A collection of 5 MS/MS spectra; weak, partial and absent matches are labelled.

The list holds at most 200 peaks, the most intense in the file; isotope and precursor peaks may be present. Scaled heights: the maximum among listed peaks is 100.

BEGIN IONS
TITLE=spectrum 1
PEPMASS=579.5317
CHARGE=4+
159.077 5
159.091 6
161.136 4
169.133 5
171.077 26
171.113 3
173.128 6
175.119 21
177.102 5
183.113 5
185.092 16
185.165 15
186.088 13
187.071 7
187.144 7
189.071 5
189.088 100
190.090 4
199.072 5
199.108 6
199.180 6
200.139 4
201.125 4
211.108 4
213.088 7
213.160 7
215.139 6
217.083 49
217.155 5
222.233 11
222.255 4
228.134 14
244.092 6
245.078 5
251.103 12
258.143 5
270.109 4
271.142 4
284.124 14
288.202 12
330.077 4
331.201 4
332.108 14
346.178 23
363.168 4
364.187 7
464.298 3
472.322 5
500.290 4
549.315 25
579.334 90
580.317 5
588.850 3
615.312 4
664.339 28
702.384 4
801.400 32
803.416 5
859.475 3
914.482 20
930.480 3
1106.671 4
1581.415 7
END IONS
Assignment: SEDPGEGFKPSNGVLHDLNFR
Confidence in the match: probable
Competing matches: none close
Annotation:
m/z 159.077: internal GE-CO
m/z 175.119: y1
m/z 185.092: internal PS
m/z 185.165: internal VL-CO
m/z 187.071: internal GE
m/z 189.088: a2
m/z 190.090: a2+i
m/z 199.072: b2-H2O
m/z 200.139: internal LN-CO
m/z 213.088: internal DP
m/z 213.160: internal VL
m/z 217.083: b2
m/z 228.134: internal LN
m/z 244.092: internal GEG
m/z 245.078: internal ED
m/z 270.109: internal DPG
m/z 271.142: internal NGV
m/z 284.124: internal PGE
m/z 332.108: b3
m/z 549.315: y4
m/z 664.339: y5
m/z 801.400: y6
m/z 914.482: y7

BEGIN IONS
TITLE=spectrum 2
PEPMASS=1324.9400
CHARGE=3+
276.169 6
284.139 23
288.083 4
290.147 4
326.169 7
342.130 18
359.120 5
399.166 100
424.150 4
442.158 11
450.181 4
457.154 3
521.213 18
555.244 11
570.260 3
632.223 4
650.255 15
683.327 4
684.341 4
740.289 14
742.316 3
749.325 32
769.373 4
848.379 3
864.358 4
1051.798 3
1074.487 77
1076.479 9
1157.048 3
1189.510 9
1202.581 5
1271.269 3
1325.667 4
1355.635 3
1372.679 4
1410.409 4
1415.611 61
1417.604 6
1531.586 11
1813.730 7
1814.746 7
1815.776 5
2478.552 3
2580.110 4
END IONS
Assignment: EDFKPTQGGEIGITLN[+0.9840]GDATLPWDPEDPLDVEAC[+57.0215]DR selected as M+1
Confidence in the match: likely
Competing matches: EDFKPTQGGEIGITLNGDATLPWDPEDPLDVEAC[+57.0215]DR selected as M+2 (unlikely)
The 1 Da shift has two readings: isotope or deamidation.
Annotation (first sequence):
m/z 276.169: internal FK
m/z 284.139: internal PW
m/z 288.083: internal N[+0.9840]GD
m/z 290.147: y2
m/z 326.169: internal DPL
m/z 342.130: internal DPE
m/z 359.120: internal N[+0.9840]GDA
m/z 399.166: internal PWD
m/z 450.181: y3
m/z 457.154: internal DPED
m/z 521.213: y4
m/z 650.255: y5
m/z 740.289: internal PWDPED
m/z 749.325: y6
m/z 864.358: y7
m/z 1074.487: y9
m/z 1189.510: y10
m/z 1202.581: b11
m/z 1355.635: b13-NH3
m/z 1372.679: b13
m/z 1415.611: y12

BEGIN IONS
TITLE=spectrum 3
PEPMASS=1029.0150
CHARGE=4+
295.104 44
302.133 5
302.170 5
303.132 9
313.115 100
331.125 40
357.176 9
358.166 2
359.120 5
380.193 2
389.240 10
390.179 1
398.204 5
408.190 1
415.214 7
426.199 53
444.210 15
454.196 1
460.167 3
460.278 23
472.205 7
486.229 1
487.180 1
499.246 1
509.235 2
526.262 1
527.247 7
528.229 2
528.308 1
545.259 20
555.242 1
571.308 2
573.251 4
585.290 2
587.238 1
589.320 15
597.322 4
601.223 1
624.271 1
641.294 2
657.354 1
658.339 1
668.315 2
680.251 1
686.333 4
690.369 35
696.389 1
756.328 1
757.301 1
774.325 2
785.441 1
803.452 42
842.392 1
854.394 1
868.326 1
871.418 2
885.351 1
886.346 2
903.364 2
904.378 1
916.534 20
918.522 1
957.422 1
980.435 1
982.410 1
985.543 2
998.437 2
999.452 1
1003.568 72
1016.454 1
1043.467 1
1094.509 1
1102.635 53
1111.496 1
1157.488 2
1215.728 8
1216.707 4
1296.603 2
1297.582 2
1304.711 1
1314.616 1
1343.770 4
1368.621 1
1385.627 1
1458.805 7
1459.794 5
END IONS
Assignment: [+27.9949]-SQSLTNDELLNAAGEELKNQDENIDQLVSILTEALEK
Confidence in the match: probable
Competing matches: none close
Annotation:
m/z 302.133: internal TEA
m/z 302.170: internal SLT
m/z 303.132: a3
m/z 313.115: b3-H2O
m/z 331.125: b3
m/z 357.176: internal ENI
m/z 359.120: internal NDE
m/z 389.240: y3
m/z 426.199: b4-H2O
m/z 444.210: b4
m/z 460.167: internal TNDE
m/z 460.278: y4
m/z 472.205: internal NDEL
m/z 486.229: internal KNQD
m/z 487.180: internal NQDE
m/z 527.247: b5-H2O
m/z 528.229: b5-NH3
m/z 545.259: b5
m/z 571.308: y5-H2O
m/z 589.320: y5
m/z 641.294: b6-H2O
m/z 690.369: y6
m/z 757.301: b7-NH3
m/z 774.325: b7
m/z 785.441: y7-H2O
m/z 803.452: y7
m/z 885.351: b8-H2O
m/z 886.346: b8-NH3
m/z 903.364: b8
m/z 916.534: y8
m/z 998.437: b9-H2O
m/z 1003.568: y9
m/z 1016.454: b9
m/z 1102.635: y10
m/z 1215.728: y11
m/z 1296.603: b12-H2O
m/z 1297.582: b12-NH3
m/z 1314.616: b12
m/z 1343.770: y12
m/z 1368.621: b13-NH3
m/z 1385.627: b25²⁺
m/z 1458.805: y13

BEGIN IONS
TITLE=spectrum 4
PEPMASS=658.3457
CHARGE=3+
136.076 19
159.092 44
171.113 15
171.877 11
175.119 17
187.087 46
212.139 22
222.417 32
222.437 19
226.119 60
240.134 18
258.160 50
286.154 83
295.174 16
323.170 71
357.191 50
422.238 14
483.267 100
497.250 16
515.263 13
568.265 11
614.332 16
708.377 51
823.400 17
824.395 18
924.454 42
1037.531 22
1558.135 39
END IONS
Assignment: VWAVSAPPQLTS[+27.9949]PQPGPGR
Confidence in the match: probable
Competing matches: none close
Annotation:
m/z 159.092: W immonium
m/z 171.113: internal AV
m/z 175.119: y1
m/z 226.119: internal PQ
m/z 258.160: a2
m/z 286.154: b2
m/z 323.170: internal PPQ
m/z 357.191: b3
m/z 483.267: y5
m/z 614.332: b6
m/z 708.377: y7
m/z 823.400: y8
m/z 924.454: y9
m/z 1037.531: y10

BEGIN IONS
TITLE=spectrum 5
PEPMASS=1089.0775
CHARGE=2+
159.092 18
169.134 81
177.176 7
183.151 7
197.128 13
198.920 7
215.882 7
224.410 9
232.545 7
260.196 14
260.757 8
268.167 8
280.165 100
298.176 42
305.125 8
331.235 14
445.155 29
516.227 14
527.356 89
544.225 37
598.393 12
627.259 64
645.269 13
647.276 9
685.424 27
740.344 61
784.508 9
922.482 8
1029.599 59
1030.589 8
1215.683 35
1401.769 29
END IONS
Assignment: C[+57.0215]GFPVTLWSVGSTVSAPVALK selected as M+1
Confidence in the match: probable
Competing matches: none close
Annotation:
m/z 159.092: W immonium
m/z 260.196: y2
m/z 268.167: internal APV
m/z 280.165: internal PVT-H2O
m/z 298.176: internal PVT
m/z 331.235: y3
m/z 527.356: y5
m/z 598.393: y6
m/z 685.424: y7
m/z 784.508: y8
m/z 1029.599: y11
m/z 1215.683: y13
m/z 1401.769: y14

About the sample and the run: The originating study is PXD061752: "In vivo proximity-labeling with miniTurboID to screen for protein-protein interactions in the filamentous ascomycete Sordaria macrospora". The sample was taken from Sordaria macrospora. The peptides result from digestion with trypsin. The instrument was Q Exactive HF. Processing: isotope clusters collapsed and converted to charge 1; other peaks left as measured.